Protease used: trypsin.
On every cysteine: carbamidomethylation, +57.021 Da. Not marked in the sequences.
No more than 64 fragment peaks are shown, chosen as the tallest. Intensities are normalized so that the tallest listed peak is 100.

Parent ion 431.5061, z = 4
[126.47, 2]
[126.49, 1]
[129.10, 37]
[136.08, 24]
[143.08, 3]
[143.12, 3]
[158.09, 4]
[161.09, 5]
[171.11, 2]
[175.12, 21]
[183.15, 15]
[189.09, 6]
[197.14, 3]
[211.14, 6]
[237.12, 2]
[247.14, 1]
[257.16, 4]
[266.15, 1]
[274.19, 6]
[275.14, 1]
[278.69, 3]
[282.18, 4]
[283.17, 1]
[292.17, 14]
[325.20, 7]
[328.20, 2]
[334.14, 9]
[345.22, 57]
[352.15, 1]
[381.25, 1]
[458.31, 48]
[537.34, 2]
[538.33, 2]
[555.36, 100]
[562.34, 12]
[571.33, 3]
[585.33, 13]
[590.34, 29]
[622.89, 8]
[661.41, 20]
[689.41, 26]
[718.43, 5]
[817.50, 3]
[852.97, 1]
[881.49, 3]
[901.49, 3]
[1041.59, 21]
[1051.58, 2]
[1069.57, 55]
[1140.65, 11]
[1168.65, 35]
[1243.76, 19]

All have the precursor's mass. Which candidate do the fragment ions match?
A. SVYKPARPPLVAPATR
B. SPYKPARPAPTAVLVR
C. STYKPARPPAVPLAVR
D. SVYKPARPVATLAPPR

It is C, STYKPARPPAVPLAVR. Ion types: b and y; matched: 1 for A, 2 for B, 11 for C and 1 for D.

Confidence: confident, 99%
Peak labels:
136.08	imm. Y
143.12	internal AV-CO
158.09	y1-NH3
161.09	a2
171.11	internal AV
175.12	y1
183.15	internal PL-CO
189.09	b2
211.14	internal PL
257.16	y2-NH3
266.15	internal PPA
274.19	y2
282.18	internal PLA
292.17	internal YK
325.20	internal PAR
328.20	y3-NH3
334.14	b3-H2O
345.22	y3
352.15	b3
381.25	internal AVPL
458.31	y4
538.33	y10²⁺
555.36	y5
590.34	internal PARPPA
901.49	b8
1140.65	a11
1168.65	b11
1243.76	y12